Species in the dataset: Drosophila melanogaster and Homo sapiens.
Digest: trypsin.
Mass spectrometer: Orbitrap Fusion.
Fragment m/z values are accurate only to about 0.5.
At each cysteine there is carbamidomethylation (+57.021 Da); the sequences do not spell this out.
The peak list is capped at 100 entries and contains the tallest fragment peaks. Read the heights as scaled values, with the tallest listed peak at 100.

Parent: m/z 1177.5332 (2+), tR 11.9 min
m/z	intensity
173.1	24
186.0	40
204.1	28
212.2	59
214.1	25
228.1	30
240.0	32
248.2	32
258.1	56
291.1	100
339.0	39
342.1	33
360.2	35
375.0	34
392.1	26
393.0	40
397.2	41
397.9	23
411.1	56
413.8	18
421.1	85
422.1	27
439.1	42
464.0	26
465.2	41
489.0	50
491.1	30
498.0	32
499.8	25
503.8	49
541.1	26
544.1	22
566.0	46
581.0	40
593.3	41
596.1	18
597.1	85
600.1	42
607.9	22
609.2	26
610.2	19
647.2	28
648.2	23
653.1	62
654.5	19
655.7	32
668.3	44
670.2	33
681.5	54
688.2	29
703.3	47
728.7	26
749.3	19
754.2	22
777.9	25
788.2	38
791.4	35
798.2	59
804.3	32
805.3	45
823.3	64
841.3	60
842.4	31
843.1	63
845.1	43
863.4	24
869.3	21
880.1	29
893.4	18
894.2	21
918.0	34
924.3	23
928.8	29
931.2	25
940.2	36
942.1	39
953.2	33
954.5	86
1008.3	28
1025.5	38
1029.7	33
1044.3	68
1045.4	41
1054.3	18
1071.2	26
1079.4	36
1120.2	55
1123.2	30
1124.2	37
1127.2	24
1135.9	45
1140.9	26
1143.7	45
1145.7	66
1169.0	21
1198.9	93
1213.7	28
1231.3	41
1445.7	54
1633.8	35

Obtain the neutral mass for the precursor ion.
The value is 2353.052 Da, the product of (m/z − 1.00728) and 2.

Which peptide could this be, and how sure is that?
SSTYQTNQNVSTTTSTSTSSSGK
Probability correct: 0.99

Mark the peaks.
186.0 is y2-H2O, 204.1 is y2, 248.2 is a3, 291.1 is y3, 421.1 is b4-H2O, 422.1 is b4-H2O M+1, 439.1 is b4, 465.2 is y5, 566.0 is y6, 653.1 is y7, 668.3 is b6, 754.2 is y8, 777.9 is y16-H2O++, 841.3 is y9, 842.4 is y9 M+1, 893.4 is b8-NH3, 894.2 is y18++, 924.3 is y10-H2O, 942.1 is y10, 1123.2 is b10, 1231.3 is y13

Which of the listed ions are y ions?
y2, y3, y5, y6, y7, y8, y9, y10, y13 and y18.

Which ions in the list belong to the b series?
b4, b6 and b10.